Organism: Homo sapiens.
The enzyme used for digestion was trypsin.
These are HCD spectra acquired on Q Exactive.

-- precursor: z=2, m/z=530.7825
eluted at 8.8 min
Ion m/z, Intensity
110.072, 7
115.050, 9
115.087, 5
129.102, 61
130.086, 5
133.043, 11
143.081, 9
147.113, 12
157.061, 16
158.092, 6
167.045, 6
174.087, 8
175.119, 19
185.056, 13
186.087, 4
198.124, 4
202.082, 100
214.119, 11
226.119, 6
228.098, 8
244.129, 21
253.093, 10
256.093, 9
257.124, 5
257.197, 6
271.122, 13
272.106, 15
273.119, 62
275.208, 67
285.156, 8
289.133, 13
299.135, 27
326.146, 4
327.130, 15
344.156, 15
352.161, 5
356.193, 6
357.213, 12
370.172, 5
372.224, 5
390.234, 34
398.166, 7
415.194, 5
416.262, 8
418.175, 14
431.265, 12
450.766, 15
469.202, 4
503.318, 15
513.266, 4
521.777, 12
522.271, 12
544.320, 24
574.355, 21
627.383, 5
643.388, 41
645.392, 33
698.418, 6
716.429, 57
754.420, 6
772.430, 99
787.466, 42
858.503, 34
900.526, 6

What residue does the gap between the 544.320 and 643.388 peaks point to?
That is a gap of 99.068, so it matches valine (V) (residue mass 99.068).

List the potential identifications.
C[Carbamidomethyl]KEVQQIR
Confidence: near certain, 99%

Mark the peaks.
772.43 is y6 | 643.39 is y5 | 544.32 is y4 | 175.12 is y1 | 272.11 is b2-17 | 450.77 is y7(2+) | 418.18 is b3 | 271.12 is b2-18 | 289.13 is b2 | 521.78 is prec-18(2+) | 357.21 is KEV internal | 522.27 is prec-17(2+) | 133.04 is a1 | 416.26 is y3 | 900.53 is y7 | 754.42 is y6-18 | 158.09 is y1-17 | 356.19 is VQQ internal
Likely also present: SNAAAAALDKK, 2+, precursor 530.29. Ions: 147.11 is y1 | 202.08 is b2 | 273.12 is b3 | 275.21 is y2 | 344.16 is b4 | 390.23 is y3 | 415.19 is b5 | 503.32 is y4 | 574.36 is y5 | 645.39 is y6 | 716.43 is y7 | 787.47 is y8 | 858.50 is y9